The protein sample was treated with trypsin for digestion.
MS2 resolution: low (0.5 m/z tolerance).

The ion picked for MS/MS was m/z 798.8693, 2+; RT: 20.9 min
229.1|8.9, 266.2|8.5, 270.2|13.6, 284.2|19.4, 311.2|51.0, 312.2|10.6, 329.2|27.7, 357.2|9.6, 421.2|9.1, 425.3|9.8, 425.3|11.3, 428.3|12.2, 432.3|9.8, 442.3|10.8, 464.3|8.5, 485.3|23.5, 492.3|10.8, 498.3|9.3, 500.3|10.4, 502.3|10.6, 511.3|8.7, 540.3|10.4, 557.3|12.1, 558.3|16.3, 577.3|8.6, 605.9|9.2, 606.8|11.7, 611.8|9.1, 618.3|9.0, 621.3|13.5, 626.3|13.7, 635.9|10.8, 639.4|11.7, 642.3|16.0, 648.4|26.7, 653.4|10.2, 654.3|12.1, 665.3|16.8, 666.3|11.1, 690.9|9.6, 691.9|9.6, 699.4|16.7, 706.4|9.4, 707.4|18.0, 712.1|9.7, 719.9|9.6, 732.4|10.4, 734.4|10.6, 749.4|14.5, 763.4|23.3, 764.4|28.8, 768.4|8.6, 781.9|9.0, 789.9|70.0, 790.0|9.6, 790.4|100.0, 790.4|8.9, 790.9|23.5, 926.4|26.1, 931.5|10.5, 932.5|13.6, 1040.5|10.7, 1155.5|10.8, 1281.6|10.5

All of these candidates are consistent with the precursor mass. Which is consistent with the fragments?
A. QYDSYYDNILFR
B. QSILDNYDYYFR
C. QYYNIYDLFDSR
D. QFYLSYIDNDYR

Option B. The number of matched b and y ions is 2 for A, 11 for B, 2 for C and 2 for D.

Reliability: secure
Assignments: 485.3 [y3]; 648.4 [y4]; 763.4 [y5]; 926.4 [y6]; 1040.5 [y7]; 1155.5 [y8]; 329.2 [b3]; 442.3 [b4]; 557.3 [b5]; 311.2 [b3-H2O]; 425.3 [b4-NH3]; 540.3 [b5-NH3]; 653.4 [b6-H2O]; 654.3 [b6-NH3]; 931.5 [b8-H2O]; 789.9 [p-H2O^2+]